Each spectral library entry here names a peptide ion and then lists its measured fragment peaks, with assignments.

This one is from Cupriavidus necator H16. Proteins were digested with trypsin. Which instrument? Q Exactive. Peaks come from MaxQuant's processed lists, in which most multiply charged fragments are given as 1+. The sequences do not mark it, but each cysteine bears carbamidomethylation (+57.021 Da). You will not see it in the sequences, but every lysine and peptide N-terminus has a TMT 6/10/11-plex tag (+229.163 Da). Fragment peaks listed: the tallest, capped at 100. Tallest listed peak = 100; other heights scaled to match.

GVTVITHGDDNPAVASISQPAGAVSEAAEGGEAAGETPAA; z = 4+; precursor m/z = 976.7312
101.07=2.1 (Imm-Q)
102.06=2.3 (Imm-E)
110.07=4.4 (Imm-H)
141.10=16.9 (PA-CO internal)
143.08=1.5 (y2-H2O)
161.09=4.7 (y2)
169.10=31.7 (PA internal)
171.11=3.3 (AV internal)
173.13=2.0 (VT-CO internal)
175.12=1.7
187.07=4.8 (EG internal)
199.11=4.3 (TP internal)
201.09=3.3 (EA internal)
201.12=2.5 (VT internal)
213.09=2.4
216.10=2.4 (SQ internal)
217.08=1.9 (SE internal)
226.12=11.3 (QP internal)
230.17=4.6 (intact tag)
240.14=3.5 (y3-H2O)
244.09=2.8 (EGG internal)
258.11=5.4 (AEG internal)
258.15=59.8 (y3)
269.16=5.6
270.11=3.3 (SEA-H2O internal)
270.15=5.3 (TPA internal)
288.12=6.3 (SEA internal)
297.16=15.5 (QPA internal)
315.13=3.1 (AEGG internal)
315.17=1.7 (GAVS internal)
329.15=2.2 (AAEG internal)
341.15=4.3
341.18=2.7 (y4-H2O)
359.16=3.1 (SEAA internal)
359.19=13.3 (y4)
368.23=2.4
376.28=1.6
386.17=2.4
386.26=1.5 (b2)
396.23=7.7 (PAGAV internal)
408.19=1.7
426.16=2.7
469.21=1.5
470.19=1.8
483.26=2.7 (PAGAVS internal)
487.31=2.4 (b3)
495.22=1.6
497.20=2.6
515.21=2.2
527.25=3.3 (y6-H2O)
586.25=1.4
586.38=6.4 (b4)
594.29=1.7
612.30=1.8
660.84=2.1 (b11-H2O++)
673.28=2.9
683.34=2.9
699.46=8.9 (b5)
744.89=1.7 (b13-H2O++)
782.50=1.5 (b6-H2O)
784.32=1.9
800.51=8.3 (b6)
802.32=1.5
829.94=1.8 (b15-H2O++)
873.37=2.2
937.57=6.6 (b7)
967.98=2.6
994.59=2.6 (b8)
1109.62=5.7 (b9)
1126.65=2.7
1224.65=19.5 (b10)
1293.67=2.7
1310.69=8.3 (a11)
1321.67=5.8 (b11-NH3)
1338.69=90.2 (b11)
1407.75=1.9 (a12)
1435.74=27.2 (b12)
1461.76=2.9
1478.79=14.7 (a13)
1489.75=9.0 (b13-NH3)
1506.77=2.9
1506.78=100.0 (b13)
1560.83=2.7
1577.85=18.2 (a14)
1587.83=5.5 (b14-H2O)
1605.85=72.6 (b14)
1659.86=3.2 (b15-NH3)
1676.89=38.9 (b15)
1727.88=2.7
1745.91=54.4 (b16-H2O)
1763.92=21.4 (b16)
1858.99=16.4 (b17-H2O)
1877.00=3.4 (b17)
1929.00=2.3
1946.03=13.7 (b18-H2O)
1951.98=17.6
1964.04=7.1 (b18)
1981.06=3.5
2074.08=14.4 (b19-H2O)
2092.09=10.7 (b19)
Confidence: confident

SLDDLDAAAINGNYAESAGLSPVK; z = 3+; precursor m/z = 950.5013
110.07=3.0
120.08=10.1
136.08=20.2 (Imm-Y)
143.12=5.5 (GL-CO internal)
144.08=3.3 (NG-CO internal)
147.11=2.3
157.13=3.4 (AI-CO internal)
159.08=2.2 (SA internal)
159.09=2.3
169.13=4.8 (PV-CO internal)
171.11=2.0 (GL internal)
172.07=7.2 (NG internal)
173.15=4.9
175.12=4.4
185.09=2.1 (SP internal)
185.13=2.7 (AI internal)
186.15=2.8
197.13=2.6 (PV internal)
199.07=2.2
201.09=3.0 (AE internal)
201.12=2.8 (LS internal)
207.11=2.7 (YA-CO internal)
216.10=2.9 (SAG internal)
226.16=2.2
228.14=3.7 (IN internal)
229.12=3.4 (LD internal)
230.17=33.2 (intact tag)
235.11=4.4 (YA internal)
241.09=2.1
244.17=7.2
254.15=3.1
262.15=5.9
269.09=3.1
270.11=3.5
278.11=3.9 (NY internal)
286.12=7.4 (NGN internal)
287.13=2.2
317.20=4.1 (b1)
327.13=2.1
335.14=5.3 (GNY internal)
337.15=2.6
344.14=3.0 (LDD internal)
355.20=4.3 (GLSP internal)
361.15=2.1
361.21=2.4
368.16=2.2
376.28=47.6 (y1)
382.17=2.1
404.16=2.9
430.29=4.5 (b2)
447.31=3.9
449.18=5.5 (NGNY internal)
458.17=4.5
460.28=4.4
473.33=2.0
475.35=8.1 (y2)
486.16=2.2
503.19=2.7
545.32=13.1 (b3)
572.40=100.0 (y3)
607.35=5.3
607.83=2.8
641.42=2.1 (y4-H2O)
659.43=68.8 (y4)
660.34=29.8 (b4)
702.34=2.4
772.51=9.6 (y5)
773.43=16.4 (b5)
790.45=2.2
829.54=39.6 (y6)
833.44=6.8
888.45=70.4 (b6)
900.57=12.7 (y7)
915.50=2.1
930.50=2.5
931.50=3.0 (a7)
959.49=71.4 (b7)
987.61=17.4 (y8)
1002.53=3.5 (a8)
1012.52=5.1 (b8-H2O)
1029.56=2.8
1030.53=78.9 (b8)
1073.57=3.1 (a9)
1083.55=3.9 (b9-H2O)
1101.56=83.4 (b9)
1116.65=7.9 (y9)
1142.65=2.5
1187.68=10.1 (y10)
1214.65=29.0 (b10)
1314.66=5.4
1328.69=9.6 (b11)
1350.75=2.2 (y11)
1385.71=13.3 (b12)
1428.78=2.6
1482.73=4.2 (b13-NH3)
1499.75=4.2 (b13)
1645.79=7.2 (b14-NH3)
1662.82=23.3 (b14)
1716.83=2.6 (b15-NH3)
1900.07=6.6
Confidence: confident

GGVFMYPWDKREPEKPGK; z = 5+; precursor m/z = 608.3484
101.07=2.4
102.06=4.5 (Imm-E)
104.05=9.0 (Imm-M)
110.07=4.8
112.09=1.5 (Imm-R-NH3)
119.05=1.4
120.08=22.5 (Imm-F)
133.09=1.8
136.08=32.2 (Imm-Y)
143.12=3.4
155.13=2.6
156.12=2.6
158.09=2.0
159.09=3.1 (Imm-W)
159.11=2.0
168.08=2.8
169.13=3.5
173.15=4.7
175.12=8.1
183.15=1.5
186.15=2.5
197.13=3.1
201.09=1.7
203.10=1.5
230.17=28.8 (intact tag)
237.17=2.8
277.12=1.8
277.16=1.4
287.10=3.4
287.20=1.8 (b1)
301.25=2.3
315.26=2.4
329.24=2.4
343.26=5.0
344.21=3.1 (b2)
376.28=17.3 (y1)
415.29=3.8 (a3)
433.30=3.7 (y2)
442.32=1.9
443.28=11.1 (b3)
473.33=9.1
475.35=3.8
489.36=2.1
530.35=8.3 (y3)
562.36=2.2 (a4)
590.35=23.6 (b4)
603.40=1.5
614.37=2.4
615.42=1.3
632.37=1.7
693.40=3.4
701.42=1.9
702.47=1.4
704.38=2.6
723.39=1.3
727.42=5.3
761.41=3.8
818.46=1.5
856.46=2.0 (a6)
884.45=9.1 (b6)
887.62=4.0 (y4)
899.50=1.5
923.54=3.1
1061.67=3.4
1113.71=12.7 (y6)
1141.70=1.9
1203.89=1.4
1215.69=39.9 (y14-H2O++)
1216.09=42.5
1282.61=6.9 (b9)
1398.85=1.9 (y8)
1446.89=2.4
1583.97=2.1
1600.98=2.7
1602.00=25.8
1756.11=97.2 (y9)
1795.98=1.8 (b11)
1854.11=1.9 (y10-NH3)
1926.01=2.0
1982.12=2.1
1999.15=13.8
2040.19=2.4 (y11-NH3)
2057.21=3.4 (y11)
2137.24=10.8 (y12-NH3)
2154.27=51.6 (y12)
2163.21=1.6
2300.30=2.6 (y13-NH3)
2317.33=11.7 (y13)
2429.59=18.9
2430.98=56.6
2431.56=47.2
2448.37=6.1 (y14)
2595.44=8.0 (y15)
2680.45=4.3
2711.46=2.5
2728.48=15.9
2808.56=5.4
2865.57=7.6
2882.59=100.0
2911.60=1.5
Confidence: confident